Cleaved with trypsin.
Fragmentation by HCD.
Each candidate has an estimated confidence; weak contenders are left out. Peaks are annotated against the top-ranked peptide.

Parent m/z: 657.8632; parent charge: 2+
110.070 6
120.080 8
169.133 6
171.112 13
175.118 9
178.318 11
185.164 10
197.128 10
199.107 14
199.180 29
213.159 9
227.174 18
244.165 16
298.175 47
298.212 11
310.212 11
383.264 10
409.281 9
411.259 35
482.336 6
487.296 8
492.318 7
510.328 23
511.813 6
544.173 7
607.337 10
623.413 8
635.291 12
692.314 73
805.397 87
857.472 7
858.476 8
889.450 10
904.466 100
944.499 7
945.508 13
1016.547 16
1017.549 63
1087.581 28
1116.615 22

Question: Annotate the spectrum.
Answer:
169.133	internal PV-CO
171.112	a(2)
175.118	y(1)
185.164	internal VI-CO
197.128	internal PV
199.107	b(2)
213.159	internal VI
298.175	b(3)
310.212	internal PVI
383.264	a(4)
409.281	internal PVIV
411.259	b(4)
482.336	a(5)
492.318	b(5)-H2O
510.328	b(5)
607.337	y(11)(2+)
623.413	b(6)
635.291	y(5)
692.314	y(6)
805.397	y(7)
904.466	y(8)
1017.549	y(9)
1116.615	y(10)

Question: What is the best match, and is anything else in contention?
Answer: TPVIVIGTNNMR
ID confidence: very strong

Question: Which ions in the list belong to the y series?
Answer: y1, y5, y6, y7, y8, y9, y10 and y11.